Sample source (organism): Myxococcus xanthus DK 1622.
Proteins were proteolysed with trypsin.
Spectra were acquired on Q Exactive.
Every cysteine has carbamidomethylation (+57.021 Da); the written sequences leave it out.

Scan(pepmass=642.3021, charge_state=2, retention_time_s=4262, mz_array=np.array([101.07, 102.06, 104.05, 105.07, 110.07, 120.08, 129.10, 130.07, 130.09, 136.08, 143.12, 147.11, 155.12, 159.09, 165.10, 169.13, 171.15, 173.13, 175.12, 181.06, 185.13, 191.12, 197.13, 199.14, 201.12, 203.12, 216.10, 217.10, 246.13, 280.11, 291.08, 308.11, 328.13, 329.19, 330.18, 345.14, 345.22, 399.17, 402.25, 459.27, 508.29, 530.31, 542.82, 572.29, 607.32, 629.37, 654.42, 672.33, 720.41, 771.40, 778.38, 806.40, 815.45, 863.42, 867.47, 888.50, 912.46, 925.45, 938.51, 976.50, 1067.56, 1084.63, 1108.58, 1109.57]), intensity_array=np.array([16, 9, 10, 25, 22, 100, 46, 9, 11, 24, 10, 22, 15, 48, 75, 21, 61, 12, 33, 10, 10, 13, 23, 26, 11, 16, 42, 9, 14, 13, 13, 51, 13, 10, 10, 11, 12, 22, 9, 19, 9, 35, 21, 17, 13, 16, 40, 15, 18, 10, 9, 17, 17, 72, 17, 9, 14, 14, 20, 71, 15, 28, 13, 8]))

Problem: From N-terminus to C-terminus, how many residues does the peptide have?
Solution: The peptide is 11 residues long.

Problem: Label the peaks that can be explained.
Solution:
mz,ion
175.12,y1
329.19,y3
572.29,y5
863.42,y8
976.50,y9
308.11,b2
280.11,a2
120.08,immonium F
136.08,immonium Y
159.09,immonium W

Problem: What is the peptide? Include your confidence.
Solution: {"FCLGYAGWGPR": "firm"}
Looks chimeric with: SQEAFIFDAVR, 2+, precursor 641.83. Ions: b2 216.10, b3 345.14, y3 345.22, y5 607.32, y6 720.41, y7 867.47, y8 938.51, y9 1067.56